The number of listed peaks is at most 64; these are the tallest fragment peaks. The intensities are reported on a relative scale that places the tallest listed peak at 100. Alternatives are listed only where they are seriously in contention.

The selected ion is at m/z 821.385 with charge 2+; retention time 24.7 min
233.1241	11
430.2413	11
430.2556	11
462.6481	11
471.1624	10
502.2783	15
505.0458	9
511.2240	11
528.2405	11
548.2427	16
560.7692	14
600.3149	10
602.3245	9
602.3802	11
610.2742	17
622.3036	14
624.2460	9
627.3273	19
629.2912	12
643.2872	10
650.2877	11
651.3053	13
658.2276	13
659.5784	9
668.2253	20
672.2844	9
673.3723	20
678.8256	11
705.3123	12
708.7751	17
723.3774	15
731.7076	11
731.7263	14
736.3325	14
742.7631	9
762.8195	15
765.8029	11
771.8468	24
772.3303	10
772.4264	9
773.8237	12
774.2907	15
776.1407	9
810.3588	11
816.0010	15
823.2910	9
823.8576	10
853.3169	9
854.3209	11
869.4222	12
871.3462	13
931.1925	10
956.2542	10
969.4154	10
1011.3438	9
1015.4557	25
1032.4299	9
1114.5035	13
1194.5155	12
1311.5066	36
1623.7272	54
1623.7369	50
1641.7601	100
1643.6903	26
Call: AVDNQVY(ph)VATASPAR
Match confidence: very strong, 99%
Close rivals: none
Molecular formula: C67H109N20O26P | Backbone bonds with an ion: 8 of 14 | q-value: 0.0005 | From protein: Omega-amidase NIT2 (NIT2, Q9NQR4) | Position in protein: 196-210 | Precursor neutral mass: 1640.755 Da | Order not fixed by the main ion series: A1-V2, N4-Q5, T10-A11, S12-R15
Ion assignments:
ion	m/z
y4	430.2413
y6	602.3245
y7	673.3723
y8	772.4264
y9	1015.4557
y12++	678.8256
y13++	736.3325
b5	528.2405
b8	969.4154
b5-NH3	511.2240
b6-NH3	610.2742
b7-NH3	853.3169
b11-H2O	1194.5155
precursor	1641.7601

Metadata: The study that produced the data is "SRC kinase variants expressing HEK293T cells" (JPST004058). The sample was sourced from Homo sapiens. Sample details: strain: HEK293T; material: cell lysate; extract: TiO2 phosphopeptide enrichment. enzyme=trypsin.